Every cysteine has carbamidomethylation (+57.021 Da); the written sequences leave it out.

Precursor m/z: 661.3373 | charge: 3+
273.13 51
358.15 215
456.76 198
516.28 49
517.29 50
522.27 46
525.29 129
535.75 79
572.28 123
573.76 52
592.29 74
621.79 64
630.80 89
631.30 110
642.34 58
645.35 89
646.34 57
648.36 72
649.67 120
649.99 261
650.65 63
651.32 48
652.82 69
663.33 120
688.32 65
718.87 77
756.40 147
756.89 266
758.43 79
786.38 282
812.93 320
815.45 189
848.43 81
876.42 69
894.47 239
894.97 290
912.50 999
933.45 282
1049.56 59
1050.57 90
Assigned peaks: 358.15 b3; 456.76 y8^2; 517.29 y4; 525.29 y9^2; 535.75 b9^2; 572.28 b5; 645.35 y5; 648.36 y11^2; 756.40 y13^2; 756.89 y13^2+i; 758.43 y6; 786.38 b7; 812.93 y14^2; 815.45 y7; 894.47 y15^2; 894.97 y15^2+i; 912.50 y8; 933.45 b8; 1049.56 y9
Rank 1: GHYITDVFHPGLQGWVR - confident
Calculated monoisotopic mass: 1980.9959 Da | Error: -2.9 ppm | Matched intensity: 71% | Order taken from the database: G1-H2, G14-R17

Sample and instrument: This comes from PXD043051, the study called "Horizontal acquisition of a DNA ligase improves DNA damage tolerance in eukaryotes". organism=Adineta vaga. Sample conditions: material: whole animal soluble protein extract. Digestion of the proteins employed trypsin. MS/MS acquired on timsTOF Pro.